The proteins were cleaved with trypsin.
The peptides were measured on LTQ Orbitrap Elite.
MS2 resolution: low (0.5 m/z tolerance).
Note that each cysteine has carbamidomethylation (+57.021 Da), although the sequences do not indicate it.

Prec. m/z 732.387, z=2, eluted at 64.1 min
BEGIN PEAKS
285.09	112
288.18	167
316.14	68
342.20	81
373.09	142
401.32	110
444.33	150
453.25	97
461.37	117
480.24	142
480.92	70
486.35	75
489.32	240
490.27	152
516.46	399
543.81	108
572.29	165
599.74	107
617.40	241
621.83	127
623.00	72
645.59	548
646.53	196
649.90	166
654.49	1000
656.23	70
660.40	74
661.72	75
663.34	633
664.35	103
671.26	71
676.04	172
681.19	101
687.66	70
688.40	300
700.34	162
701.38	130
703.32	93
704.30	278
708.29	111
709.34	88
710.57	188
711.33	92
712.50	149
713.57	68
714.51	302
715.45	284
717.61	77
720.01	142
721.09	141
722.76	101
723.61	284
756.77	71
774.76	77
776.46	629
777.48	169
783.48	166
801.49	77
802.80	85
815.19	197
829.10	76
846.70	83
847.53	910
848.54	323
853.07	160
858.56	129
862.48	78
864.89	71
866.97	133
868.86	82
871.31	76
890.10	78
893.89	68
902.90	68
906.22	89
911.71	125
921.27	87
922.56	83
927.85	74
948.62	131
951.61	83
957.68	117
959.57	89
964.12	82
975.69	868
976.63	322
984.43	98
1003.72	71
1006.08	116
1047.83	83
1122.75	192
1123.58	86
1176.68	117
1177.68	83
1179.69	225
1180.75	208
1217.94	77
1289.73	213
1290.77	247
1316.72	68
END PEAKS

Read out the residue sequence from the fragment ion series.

Precursor m/z 732.387 at 2+ works out to 1462.759 Da neutral mass.

y series, read from the C-terminus, starting from water plus a proton (19.018):
y2 288.18: +269.16 = a gap consistent with L/I + R
y3 401.32: +113.14 = L/I
y4 516.46: +115.14 = D
y5 663.34: +146.88 = a gap consistent with F, or M(+15.99)
y6 776.46: +113.12 = L/I
y7 847.53: +71.07 = A
y8 975.69: +128.16 = K/Q
y9 1122.75: +147.06 = F
y10 1179.69: +56.94 = G
Taking the last y ion from MH+ leaves 284.08 = a gap consistent with F + H, or H + M(+15.99), or K/Q + R

Stepping through the b ions from the N-terminus, beginning from a proton (1.007):
b(n) 285.09: +284.08 = a gap consistent with F + H, or H + M(+15.99), or K/Q + R
b(n) 342.20: +57.11 = G
b(n) 489.32: +147.12 = F
b(n) 617.40: +128.08 = K/Q
b(n) 688.40: +71.00 = A
b(n) 801.49: +113.09 = L/I
b(n) 948.62: +147.13 = a gap consistent with F, or M(+15.99)
b(n) 1176.68: +228.06 = a gap consistent with D + L/I, or E + V, or M + P, or N + N
b(n) 1289.73: +113.05 = L/I
Remaining mass between the last b ion and MH+ - H2O: 156.03 = R

Partial sequence: [284.08 Da]GF(K/Q)AL[147.13 Da]DLLR. Each L may be isoleucine.

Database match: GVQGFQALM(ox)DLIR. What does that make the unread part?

284.08: GVQ, 284.148 by calculation
147.13: M(ox), 147.035 by calculation
Its calculated mass is 1462.760 Da, and the precursor gives 1462.759.

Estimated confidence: 99%
Peaks accounted for: b3 (285.09), y2 (288.18), b4 (342.20), y3 (401.32), a5 (461.37), b5 (489.32), y4 (516.46), b6 (617.40), y11++ (654.49), a7 (660.40), y5 (663.34), y5 isotope (664.35), b7 (688.40), parent-H2O++ (723.61), y6 (776.46), y6 isotope (777.48), b8-H2O (783.48), b8 (801.49), y7 (847.53), y7 isotope (848.54), b9 (948.62), y8 (975.69), y8 isotope (976.63), y9 (1122.75), y9 isotope (1123.58), b11 (1176.68), b11 isotope (1177.68), y10 (1179.69), y10 isotope (1180.75), b12 (1289.73)